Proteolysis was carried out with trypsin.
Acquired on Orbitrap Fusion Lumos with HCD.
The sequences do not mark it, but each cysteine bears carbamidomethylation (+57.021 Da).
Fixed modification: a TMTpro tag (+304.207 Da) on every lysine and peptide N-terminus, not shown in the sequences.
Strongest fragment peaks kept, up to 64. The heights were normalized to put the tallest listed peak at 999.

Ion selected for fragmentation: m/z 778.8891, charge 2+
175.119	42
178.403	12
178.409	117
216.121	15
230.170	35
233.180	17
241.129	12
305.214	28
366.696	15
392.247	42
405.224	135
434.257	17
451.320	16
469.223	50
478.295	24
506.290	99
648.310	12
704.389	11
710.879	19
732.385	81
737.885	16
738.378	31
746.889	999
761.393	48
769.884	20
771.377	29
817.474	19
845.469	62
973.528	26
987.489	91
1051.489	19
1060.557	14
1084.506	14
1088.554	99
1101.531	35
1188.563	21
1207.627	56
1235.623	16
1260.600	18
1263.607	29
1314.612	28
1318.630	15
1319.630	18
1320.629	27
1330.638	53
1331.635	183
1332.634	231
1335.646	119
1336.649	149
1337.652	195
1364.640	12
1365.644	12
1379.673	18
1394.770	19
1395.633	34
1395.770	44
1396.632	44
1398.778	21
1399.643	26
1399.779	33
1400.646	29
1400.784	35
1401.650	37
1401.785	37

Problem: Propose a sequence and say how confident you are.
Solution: SNPEIQDFM[+15.9949]R
Estimated confidence: 99%

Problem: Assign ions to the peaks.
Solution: 175.119 y1 +R; 469.223 y3 +FM[+15.9949]; 1051.489 y8; 392.247 b1 +S; 506.290 b2 +N; 732.385 b4 +PE; 845.469 b5 +I; 973.528 b6 +Q; 1088.554 b7 +D; 1235.623 b8 +F; 405.224 y3-CH4SO; 648.310 y5-CH4SO; 761.393 y6-CH4SO; 987.489 y8-CH4SO; 1101.531 y9-CH4SO; 1364.640 b9-H2O; 1365.644 b9-NH3; 478.295 a2; 704.389 a4; 817.474 a5; 1060.557 a7; 1207.627 a8; 746.889 prec-CH4SO²⁺; 769.884 prec-H2O²⁺; 305.214 whole tag

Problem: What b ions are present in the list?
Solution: b1, b2, b4, b5, b6, b7 and b8.